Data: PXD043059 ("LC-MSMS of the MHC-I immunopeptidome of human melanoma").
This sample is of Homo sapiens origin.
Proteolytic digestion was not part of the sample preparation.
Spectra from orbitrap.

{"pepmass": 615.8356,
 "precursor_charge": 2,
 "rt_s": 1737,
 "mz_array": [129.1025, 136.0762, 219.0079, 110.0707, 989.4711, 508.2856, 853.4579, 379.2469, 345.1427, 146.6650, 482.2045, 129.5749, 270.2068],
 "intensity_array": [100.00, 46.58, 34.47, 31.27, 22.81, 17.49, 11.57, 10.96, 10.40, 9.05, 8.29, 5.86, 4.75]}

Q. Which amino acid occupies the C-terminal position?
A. Tyrosine, i.e. Y.

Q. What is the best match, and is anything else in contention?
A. KIHEKLHYY
Est. probability: 99%

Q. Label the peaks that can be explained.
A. [(110.0707, "immonium H"), (136.0762, "immonium Y"), (345.1427, "y2"), (379.2469, "b3"), (482.2045, "y3"), (508.2856, "b4"), (989.4711, "y7")]

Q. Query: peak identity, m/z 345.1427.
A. At m/z 345.1427 the ion is y2, which denotes the last 2 residues (YY), charge 1+.